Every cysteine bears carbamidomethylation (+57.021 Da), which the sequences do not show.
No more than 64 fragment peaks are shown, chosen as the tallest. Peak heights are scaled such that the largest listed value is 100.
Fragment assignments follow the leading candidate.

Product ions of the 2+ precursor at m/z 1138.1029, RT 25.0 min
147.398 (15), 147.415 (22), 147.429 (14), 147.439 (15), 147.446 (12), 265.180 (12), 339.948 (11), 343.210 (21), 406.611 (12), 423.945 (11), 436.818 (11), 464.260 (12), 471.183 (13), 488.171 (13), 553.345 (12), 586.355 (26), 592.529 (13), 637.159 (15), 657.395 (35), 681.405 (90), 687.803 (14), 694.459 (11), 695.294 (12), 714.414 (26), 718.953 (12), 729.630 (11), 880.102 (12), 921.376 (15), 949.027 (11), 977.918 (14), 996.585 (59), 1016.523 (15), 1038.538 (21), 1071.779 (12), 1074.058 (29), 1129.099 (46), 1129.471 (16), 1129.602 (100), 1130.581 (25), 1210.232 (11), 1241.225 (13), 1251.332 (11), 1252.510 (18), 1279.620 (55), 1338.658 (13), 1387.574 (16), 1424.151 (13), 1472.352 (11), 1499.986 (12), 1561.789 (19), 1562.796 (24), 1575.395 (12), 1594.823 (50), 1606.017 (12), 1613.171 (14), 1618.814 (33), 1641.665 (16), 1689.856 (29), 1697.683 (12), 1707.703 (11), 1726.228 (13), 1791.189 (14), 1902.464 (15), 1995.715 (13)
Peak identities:
  343.21 y3
  553.35 y5
  586.36 b6
  657.40 b7
  681.41 y6
  714.41 b8
  996.59 b11
  1038.54 y20++
  1074.06 y21++
  1129.10 precursor-H2O++
  1129.60 precursor-NH3++
  1279.62 y11
  1561.79 y14
  1562.80 y14 iso1
  1594.82 b16
  1618.81 y15
  1689.86 y16
Sequences that fit: {"KASLSVAGPGKPQEEDQPLPAR": 0.90}
Modifications: none
Chemical formula: C98H163N29O33
Precursor mass error: -2.4 ppm
Share of listed intensity explained: 52%
Precursor neutral mass: 2274.191 Da

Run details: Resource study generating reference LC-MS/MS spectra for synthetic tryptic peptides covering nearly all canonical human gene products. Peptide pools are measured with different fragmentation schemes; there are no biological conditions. The sample: run type: standard. The experiment used HCD for fragmentation. Source: synthetic peptides.